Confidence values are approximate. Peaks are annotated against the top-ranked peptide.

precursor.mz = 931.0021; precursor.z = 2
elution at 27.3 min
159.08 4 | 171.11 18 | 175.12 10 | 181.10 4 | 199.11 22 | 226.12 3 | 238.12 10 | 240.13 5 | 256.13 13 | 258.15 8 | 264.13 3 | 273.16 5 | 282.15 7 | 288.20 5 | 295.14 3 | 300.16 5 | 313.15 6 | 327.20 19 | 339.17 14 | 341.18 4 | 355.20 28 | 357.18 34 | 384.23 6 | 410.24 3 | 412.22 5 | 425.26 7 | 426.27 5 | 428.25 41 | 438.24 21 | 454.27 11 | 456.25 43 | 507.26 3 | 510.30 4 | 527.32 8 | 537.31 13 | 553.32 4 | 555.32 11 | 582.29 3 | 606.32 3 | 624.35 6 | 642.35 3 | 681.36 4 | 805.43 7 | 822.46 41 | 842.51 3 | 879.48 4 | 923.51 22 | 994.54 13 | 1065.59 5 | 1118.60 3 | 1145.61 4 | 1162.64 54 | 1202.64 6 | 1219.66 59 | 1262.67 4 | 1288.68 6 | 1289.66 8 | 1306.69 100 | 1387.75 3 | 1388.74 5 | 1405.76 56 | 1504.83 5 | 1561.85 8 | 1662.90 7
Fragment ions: y1 = 175.12, y2 = 288.20, y3 = 425.26, y4 = 553.32, y7 = 822.46, y8 = 923.51, y9 = 994.54, y10 = 1065.59, y11 = 1162.64, y12 = 1219.66, y13 = 1306.69, y14 = 1405.76, y15 = 1504.83, y16 = 1561.85, y17 = 1662.90, b2 = 199.11, b3 = 300.16, b4 = 357.18, b5 = 456.25, b6 = 555.32, b7 = 642.35, y7-NH3 = 805.43, y11-NH3 = 1145.61, y12-NH3 = 1202.64, y13-H2O = 1288.68, y13-NH3 = 1289.66, y14-H2O = 1387.75, y14-NH3 = 1388.74, b2-H2O = 181.10, b3-H2O = 282.15, b4-H2O = 339.17, b5-H2O = 438.24, b6-H2O = 537.31, b8-H2O = 681.36, a2 = 171.11, a5 = 428.25, a6 = 527.32, internal TG = 159.08, internal GPA = 226.12, internal PTG-H2O = 238.12, internal PAA = 240.13, internal PTG = 256.13, internal TGV = 258.15, internal SGPA = 313.15, internal VSGP = 341.18, internal PTGV = 355.20, internal PTGVV = 454.27
Putative peptide: TPTGVVSGPAATPTAQHLR
Reliability: 99%
Modifications: none; Matched intensity: 90%; Backbone bonds with an ion: 15 of 18; Peptide ends: one end was not made by the enzyme

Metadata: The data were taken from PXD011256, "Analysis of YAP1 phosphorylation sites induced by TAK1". Sample organism: Homo sapiens. The study maps YAP residues phosphorylated by the kinase TAK1. Flag-tagged YAP was immunoprecipitated from HEK293T cells co-transfected with HA-tagged wild-type TAK1 or a kinase-dead TAK1 mutant, and its phosphorylation sites were compared by LC-MS/MS. The sample: strain: HEK293T; material: cells; genotype: Flag-YAP with HA-TAK1 kinase-dead overexpression; extract: anti-Flag immunoprecipitate (YAP). Digestion enzyme: trypsin. Peptides were fragmented with HCD and the spectra were recorded on LTQ Orbitrap Elite.